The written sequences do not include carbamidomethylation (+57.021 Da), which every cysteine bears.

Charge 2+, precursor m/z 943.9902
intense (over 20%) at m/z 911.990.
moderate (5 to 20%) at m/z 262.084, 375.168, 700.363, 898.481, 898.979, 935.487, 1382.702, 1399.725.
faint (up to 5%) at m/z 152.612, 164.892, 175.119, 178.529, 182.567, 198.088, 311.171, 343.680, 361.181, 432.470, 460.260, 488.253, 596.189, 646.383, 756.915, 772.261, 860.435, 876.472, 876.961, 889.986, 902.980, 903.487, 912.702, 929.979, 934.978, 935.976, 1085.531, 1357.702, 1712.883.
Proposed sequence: M[+15.9949]NLIPTVIEQTNRGER
Conf.: probable, 90%
PTMs: oxidation on M1 | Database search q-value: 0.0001 | Species: Bacillus atrophaeus | Observed mass: 1885.966 Da | Order not fixed by the main ion series: M1-N2, P5-E9, Q10-R13, G14-E15
Marked peaks:
175.119 y(1)
198.088 b(2)-CH4SO
262.084 b(2)
311.171 b(3)-CH4SO
361.181 y(3)
375.168 b(3)
460.260 a(4)
488.253 b(4)
700.363 y(12)(2+)
756.915 y(13)(2+)
860.435 y(7)
911.990 parent-CH4SO(2+)
934.978 parent-H2O(2+)
935.487 parent-NH3(2+)
1085.531 y(9)-NH3
1382.702 y(12)-NH3
1399.725 y(12)
1712.883 b(15)

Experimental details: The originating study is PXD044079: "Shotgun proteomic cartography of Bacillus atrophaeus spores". The biological material was derived from Bacillus atrophaeus ATCC 9372. Sample details: strain: ATCC 9372; material: spores; extract: SDS-PAGE single band, trypsin digest. Protease used: trypsin. The experiment used Q Exactive HF as its mass spectrometer.